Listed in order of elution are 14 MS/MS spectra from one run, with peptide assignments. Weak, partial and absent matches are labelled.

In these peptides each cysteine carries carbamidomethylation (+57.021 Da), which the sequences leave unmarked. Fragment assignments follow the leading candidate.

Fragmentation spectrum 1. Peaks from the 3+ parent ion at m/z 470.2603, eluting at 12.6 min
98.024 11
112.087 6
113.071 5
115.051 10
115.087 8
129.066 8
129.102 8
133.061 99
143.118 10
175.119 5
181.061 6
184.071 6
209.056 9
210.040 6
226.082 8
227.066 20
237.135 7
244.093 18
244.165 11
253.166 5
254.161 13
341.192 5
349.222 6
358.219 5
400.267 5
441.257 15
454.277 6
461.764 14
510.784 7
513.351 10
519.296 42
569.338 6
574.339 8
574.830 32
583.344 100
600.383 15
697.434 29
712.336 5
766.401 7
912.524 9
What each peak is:
112.087	immonium R-NH3
129.102	y1-H2O
226.082	b2-H2O
227.066	b2-NH3
244.093	b2
244.165	y2
254.161	int(PR)
341.192	int(PRS)
349.222	y6²⁺
400.267	y3
454.277	int(PSLR)
513.351	y4
574.339	y10-H2O²⁺
574.830	y10-NH3²⁺
583.344	y10²⁺
600.383	y5
697.434	y6
712.336	b6
912.524	y8
Likeliest peptide: DQPRSQPSLRPK
Certainty: secure, 99%
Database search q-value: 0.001
Stretches of unproven order: D1-Q2, P3-R4, S5-Q6, P11-K12

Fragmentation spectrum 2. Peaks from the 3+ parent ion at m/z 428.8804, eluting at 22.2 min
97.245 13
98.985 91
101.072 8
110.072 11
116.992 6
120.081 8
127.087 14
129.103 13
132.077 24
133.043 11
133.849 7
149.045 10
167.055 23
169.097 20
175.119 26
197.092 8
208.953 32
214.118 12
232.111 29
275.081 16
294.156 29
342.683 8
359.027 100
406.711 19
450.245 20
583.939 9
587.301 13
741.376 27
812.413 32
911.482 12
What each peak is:
101.072	immonium Q
110.072	immonium H
120.081	immonium F
133.043	immonium C(cam)
175.119	y1
197.092	b2-NH3
214.118	b2
294.156	y4²⁺
342.683	y5²⁺
406.711	y7²⁺
450.245	y3
587.301	y4
741.376	y6
812.413	y7
911.482	y8
Likeliest peptide: VNCVAGPHFQR
Certainty: secure, 99%
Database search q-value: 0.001
Stretches of unproven order: V1-N2, F9-Q10

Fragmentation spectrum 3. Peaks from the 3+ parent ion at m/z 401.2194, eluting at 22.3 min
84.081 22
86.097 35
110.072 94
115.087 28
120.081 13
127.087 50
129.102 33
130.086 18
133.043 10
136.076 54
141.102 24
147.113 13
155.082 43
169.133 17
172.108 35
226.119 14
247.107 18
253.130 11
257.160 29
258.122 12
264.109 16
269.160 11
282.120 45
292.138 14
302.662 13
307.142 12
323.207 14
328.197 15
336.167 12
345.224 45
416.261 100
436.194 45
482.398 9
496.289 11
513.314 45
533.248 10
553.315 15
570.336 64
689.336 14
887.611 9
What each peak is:
110.072	immonium H
127.087	int(PG-CO)
155.082	int(PG)
172.108	y1-NH3
226.119	int(GPA)
257.160	y5²⁺
258.122	b6-H2O²⁺
264.109	b3-H2O
282.120	b3
292.138	int(GHP)
328.197	y3-NH3
336.167	b8-H2O²⁺
345.224	y3
416.261	y4
436.194	b5
496.289	y5-NH3
513.314	y5
533.248	b6
553.315	y6-NH3
570.336	y6
689.336	b8
Likeliest peptide: SGHPGPVGPAGVR[+14.0157]
Certainty: probable, 90%
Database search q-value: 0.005
Stretches of unproven order: S1-H3, P4-G5, G11-R13

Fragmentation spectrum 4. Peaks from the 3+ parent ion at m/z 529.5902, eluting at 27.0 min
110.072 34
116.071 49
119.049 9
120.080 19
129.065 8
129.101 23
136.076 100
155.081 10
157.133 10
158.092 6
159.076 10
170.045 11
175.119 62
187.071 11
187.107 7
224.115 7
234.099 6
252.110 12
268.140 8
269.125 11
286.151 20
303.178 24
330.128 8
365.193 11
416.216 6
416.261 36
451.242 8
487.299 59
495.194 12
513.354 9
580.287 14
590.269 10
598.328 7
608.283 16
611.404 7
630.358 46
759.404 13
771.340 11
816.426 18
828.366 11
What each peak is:
110.072	immonium H
136.076	immonium Y
158.092	y1-NH3
159.076	int(GE-CO)
175.119	y1
187.071	int(GE)
252.110	int(GGH)
286.151	y2-NH3
303.178	y2
330.128	int(GEE[+14.0157])
365.193	b4
416.261	y3
487.299	y4
580.287	a7
590.269	b7-H2O
608.283	b7
630.358	y5
759.404	y6
771.340	b8
816.426	y7
828.366	b9
Likeliest peptide: IGGHGGEYGEE[+14.0157]ALQR
Certainty: favoured, 80%
Other possibilities: IGGHGGEYGE[+14.0157]EALQR, outside chance, 5%
The peaks do not settle the modification site.

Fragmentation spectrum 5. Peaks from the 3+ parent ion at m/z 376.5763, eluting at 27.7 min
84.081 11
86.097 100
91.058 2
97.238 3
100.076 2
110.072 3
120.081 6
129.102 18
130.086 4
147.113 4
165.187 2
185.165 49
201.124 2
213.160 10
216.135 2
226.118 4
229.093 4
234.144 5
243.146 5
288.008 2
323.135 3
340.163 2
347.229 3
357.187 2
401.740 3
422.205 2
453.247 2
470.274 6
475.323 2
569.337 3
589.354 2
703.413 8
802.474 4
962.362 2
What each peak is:
84.081	immonium K-NH3
86.097	immonium L/I
129.102	y1-H2O
130.086	y1-NH3
147.113	y1
185.165	a2
201.124	int(IS)
213.160	b2
216.135	y2-H2O
229.093	int(NN)
234.144	y2
243.146	int(NK)
347.229	y3
357.187	int(NNK)
401.740	y7²⁺
470.274	int(NNKI)
475.323	y4
703.413	y6
802.474	y7
Likeliest peptide: LVLVNNKISK
Certainty: secure, 99%
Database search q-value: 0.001
Stretches of unproven order: L1-V2

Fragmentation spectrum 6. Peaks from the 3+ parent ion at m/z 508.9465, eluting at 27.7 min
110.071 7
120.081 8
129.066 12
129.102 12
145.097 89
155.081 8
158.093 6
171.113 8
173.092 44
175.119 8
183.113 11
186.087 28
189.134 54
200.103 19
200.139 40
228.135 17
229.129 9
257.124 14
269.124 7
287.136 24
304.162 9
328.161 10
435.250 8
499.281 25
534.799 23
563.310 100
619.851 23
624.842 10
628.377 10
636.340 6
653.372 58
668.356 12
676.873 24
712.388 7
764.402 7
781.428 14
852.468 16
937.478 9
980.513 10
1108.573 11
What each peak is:
129.066	int(GA)
145.097	a2
155.081	b2-H2O
158.093	y1-NH3
171.113	int(LG)
173.092	b2
175.119	y1
186.087	int(AN)
200.103	int(AQ)
200.139	int(NL-CO)
228.135	int(NL)
257.124	int(GAGA)
269.124	b3-H2O
287.136	b3
304.162	y2
328.161	int(GAAQ)
435.250	y7²⁺
499.281	y9²⁺
534.799	y10²⁺
563.310	y11²⁺
619.851	y12²⁺
653.372	y5-NH3
668.356	y13-NH3²⁺
676.873	y13²⁺
712.388	y14²⁺
781.428	y6-NH3
852.468	y7-NH3
Likeliest peptide: TANLGAGAAQPLRD[+14.0157]R
Certainty: uncertain, 60%
Other possibilities: TANLGAGAAQPLRDR[+14.0157], outside chance, 15%; TANLGAGAAQPLR[+14.0157]DR, outside chance, 15%
The peaks do not settle the modification site.

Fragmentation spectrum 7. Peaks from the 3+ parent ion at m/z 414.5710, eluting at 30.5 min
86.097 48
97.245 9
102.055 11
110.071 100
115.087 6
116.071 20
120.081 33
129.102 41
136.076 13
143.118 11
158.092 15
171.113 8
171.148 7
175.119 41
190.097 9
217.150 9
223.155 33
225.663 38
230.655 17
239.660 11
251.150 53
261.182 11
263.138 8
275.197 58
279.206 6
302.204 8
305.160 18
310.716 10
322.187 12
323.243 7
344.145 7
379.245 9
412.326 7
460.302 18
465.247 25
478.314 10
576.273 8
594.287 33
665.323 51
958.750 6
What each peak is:
86.097	immonium L/I
102.055	immonium E
110.071	immonium H
120.081	immonium F
143.118	int(VA-CO)
158.092	y1-NH3
171.113	int(VA)
175.119	y1
223.155	a2
230.655	b4-H2O²⁺
239.660	b4²⁺
251.150	b2
305.160	y2-NH3
322.187	y2
344.145	int(AEE[+14.0157])
379.245	b3
460.302	b4-H2O
465.247	y3
478.314	b4
576.273	y4-H2O
594.287	y4
665.323	y5
Likeliest peptide: HLKVVAEE[+14.0157]FR
Certainty: probable, 90%
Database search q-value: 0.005
Stretches of unproven order: H1-L2

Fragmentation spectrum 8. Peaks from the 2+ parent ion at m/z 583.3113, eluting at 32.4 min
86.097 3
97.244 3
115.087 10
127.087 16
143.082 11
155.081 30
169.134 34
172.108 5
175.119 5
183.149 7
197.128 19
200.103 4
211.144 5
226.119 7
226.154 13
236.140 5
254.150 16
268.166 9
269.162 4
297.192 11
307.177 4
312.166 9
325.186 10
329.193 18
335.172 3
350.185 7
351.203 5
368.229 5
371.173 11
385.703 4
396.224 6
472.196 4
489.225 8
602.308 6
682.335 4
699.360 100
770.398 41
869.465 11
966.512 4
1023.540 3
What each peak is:
86.097	immonium L/I
115.087	a2
127.087	int(GP-CO)
143.082	b2
155.081	int(GP)
169.134	int(PV-CO)
172.108	a3
175.119	y1
183.149	int(PL-CO)
197.128	int(PV)
200.103	b3
211.144	int(PL)
226.119	int(AGP)
254.150	int(GPV)
268.166	int(PVA)
312.166	y3-NH3
325.186	int(AGPV)
329.193	y3
350.185	y6²⁺
368.229	a5
371.173	int(PLC)
385.703	y7²⁺
396.224	b5
472.196	y4-NH3
489.225	y4
602.308	y5
682.335	y6-NH3
699.360	y6
770.398	y7
869.465	y8
966.512	y9
1023.540	y10
Likeliest peptide: AAGPVAPLCPGR
Certainty: secure, 99%
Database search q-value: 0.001
Stretches of unproven order: P10-G11

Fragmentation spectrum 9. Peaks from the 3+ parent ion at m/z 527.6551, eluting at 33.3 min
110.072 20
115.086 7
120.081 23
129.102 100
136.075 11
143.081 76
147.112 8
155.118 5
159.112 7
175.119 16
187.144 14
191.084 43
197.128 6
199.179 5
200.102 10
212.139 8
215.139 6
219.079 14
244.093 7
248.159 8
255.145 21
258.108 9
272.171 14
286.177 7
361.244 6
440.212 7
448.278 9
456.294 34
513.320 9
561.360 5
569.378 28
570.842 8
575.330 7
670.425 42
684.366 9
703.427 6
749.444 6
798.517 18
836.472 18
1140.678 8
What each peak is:
175.119	y1
212.139	b4-H2O²⁺
244.093	int(N[+0.9840]GA)
255.145	y2-NH3
272.171	y2
286.177	int(TIA)
456.294	y4
513.320	y10²⁺
569.378	y5
570.842	y11²⁺
670.425	y6
684.366	b7
798.517	y7
1140.678	y11
Likeliest peptide: KAQLN[+0.9840]GAVKTIALPR
Certainty: secure, 98%
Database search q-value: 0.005
Stretches of unproven order: K1-L4, G6-A7, A12-L13

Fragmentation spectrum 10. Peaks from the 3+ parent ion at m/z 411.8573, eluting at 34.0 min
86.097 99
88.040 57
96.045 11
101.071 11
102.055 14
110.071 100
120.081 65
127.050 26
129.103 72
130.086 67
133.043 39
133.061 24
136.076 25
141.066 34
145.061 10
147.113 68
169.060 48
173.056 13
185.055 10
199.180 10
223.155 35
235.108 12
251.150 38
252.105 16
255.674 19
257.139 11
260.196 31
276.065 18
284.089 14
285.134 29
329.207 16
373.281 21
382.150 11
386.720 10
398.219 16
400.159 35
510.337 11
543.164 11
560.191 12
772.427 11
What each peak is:
86.097	immonium L/I
88.040	immonium D
102.055	a1
110.071	immonium H
120.081	immonium F
129.103	y1-H2O
130.086	y1-NH3
133.043	immonium C(cam)
145.061	int(GD-CO)
147.113	y1
169.060	b2-H2O
173.056	int(GD)
223.155	int(HI-CO)
251.150	int(HI)
255.674	y4²⁺
257.139	int(FH-CO)
260.196	y2
276.065	int(DC)
284.089	b3-H2O
285.134	int(FH)
329.207	y5²⁺
373.281	y3
386.720	y6²⁺
398.219	int(FHI)
400.159	int(DFH)
510.337	y4
560.191	int(CDFH)
772.427	y6
Likeliest peptide: EGDCDFHILK
Certainty: secure, 99%
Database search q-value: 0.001
Stretches of unproven order: E1-C4

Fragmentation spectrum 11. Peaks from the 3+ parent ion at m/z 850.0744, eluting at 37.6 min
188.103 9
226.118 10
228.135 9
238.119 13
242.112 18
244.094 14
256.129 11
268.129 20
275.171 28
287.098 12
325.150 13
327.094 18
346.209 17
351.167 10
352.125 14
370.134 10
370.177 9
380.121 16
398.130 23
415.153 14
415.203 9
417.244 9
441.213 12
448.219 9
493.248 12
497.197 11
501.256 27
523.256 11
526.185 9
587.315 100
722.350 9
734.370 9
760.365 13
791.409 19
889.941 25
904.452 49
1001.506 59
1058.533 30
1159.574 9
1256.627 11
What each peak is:
226.118	int(AGP)
228.135	int(GAV)
238.119	int(GPT-H2O)
242.112	int(P[+15.9949]GA)
244.094	int(DGA)
256.129	int(GPT)
268.129	int(GPP[+15.9949])
275.171	y3
287.098	b3
325.150	int(GPP[+15.9949]G)
327.094	b4-NH3
346.209	y4
398.130	b5-NH3
415.153	b5
417.244	y5
497.197	b6-NH3
501.256	y11²⁺
587.315	y7
791.409	y9
889.941	y20²⁺
904.452	y10
1001.506	y11
1058.533	y12
1159.574	y13
1256.627	y14
Likeliest peptide: GNDGAVGAAGPP[+15.9949]GPTGPTGPP[+15.9949]GFP[+15.9949]GAAGAK
Certainty: outside chance, 35%

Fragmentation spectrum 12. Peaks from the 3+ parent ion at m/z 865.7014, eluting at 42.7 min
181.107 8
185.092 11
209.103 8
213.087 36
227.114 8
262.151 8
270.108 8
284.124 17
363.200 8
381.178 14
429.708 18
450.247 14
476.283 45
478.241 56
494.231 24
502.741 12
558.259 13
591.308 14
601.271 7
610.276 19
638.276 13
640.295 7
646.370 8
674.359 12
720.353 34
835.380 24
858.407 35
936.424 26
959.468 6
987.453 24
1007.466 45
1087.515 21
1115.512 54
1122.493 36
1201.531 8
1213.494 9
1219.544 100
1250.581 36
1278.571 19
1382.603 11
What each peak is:
185.092	int(PD-CO)
213.087	int(PD)
227.114	b2-NH3
262.151	y2
284.124	int(PDA)
363.200	y3
429.708	b8-H3PO4²⁺
450.247	a4
476.283	y4
478.241	b4
494.231	b9-H3PO4²⁺
591.308	y5
601.271	y11-H2O²⁺
610.276	y11²⁺
646.370	a6
674.359	b6
720.353	y6
835.380	y7
858.407	b8-H3PO4
936.424	y8
987.453	b9-H3PO4
1007.466	y9
1115.512	b10-H3PO4
1122.493	y10
1201.531	y11-H2O
1213.494	b10
1219.544	y11
1278.571	b11-H3PO4
1382.603	y12
Likeliest peptide: SRSFPVS[+79.9663]DEQYPDATDEDLTSR
Certainty: secure, 98%
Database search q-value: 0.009
Stretches of unproven order: S1-F4, P5-V6, S7-Q10, S21-R22

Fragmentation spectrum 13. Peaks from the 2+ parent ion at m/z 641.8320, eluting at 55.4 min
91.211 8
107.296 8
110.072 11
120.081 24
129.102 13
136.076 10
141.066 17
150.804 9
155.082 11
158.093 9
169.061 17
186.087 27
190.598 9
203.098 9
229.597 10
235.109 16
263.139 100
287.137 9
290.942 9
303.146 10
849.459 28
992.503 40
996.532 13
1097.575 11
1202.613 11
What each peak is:
120.081	immonium F
136.076	immonium Y
155.082	int(PG)
158.093	a2
169.061	b2-NH3
186.087	b2
263.139	y2
287.137	b3
849.459	y7
996.532	y8
1097.575	y9
Likeliest peptide: ANTFYRPGLPF
Certainty: favoured, 80%

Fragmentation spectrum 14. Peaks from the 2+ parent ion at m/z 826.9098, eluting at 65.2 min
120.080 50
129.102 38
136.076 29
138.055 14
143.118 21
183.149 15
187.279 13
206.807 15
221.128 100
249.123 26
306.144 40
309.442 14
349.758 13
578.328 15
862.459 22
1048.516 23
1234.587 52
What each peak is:
120.080	immonium F
221.128	a2
249.123	b2
306.144	b3
862.459	y7
1048.516	y9
1234.587	y11
Likeliest peptide: TFGLGEADCGLRPLF
Certainty: probable, 90%
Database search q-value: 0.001
Stretches of unproven order: T1-F2, G5-E6, A7-D8, C9-F15

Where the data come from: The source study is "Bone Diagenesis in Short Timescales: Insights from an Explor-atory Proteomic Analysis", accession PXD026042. organism=Rattus rattus. Bone decalcified in 10% formic acid; the insoluble pellet was extracted with guanidine hydrochloride, buffer-exchanged, reduced, alkylated, trypsin-digested and C18-desalted; nanoLC-MS/MS on a Q Exactive Plus with a top-10 DDA method. Experimental condition: material: limb bone; extract: acid-insoluble guanidine hydrochloride extract. Protease for the digest: trypsin.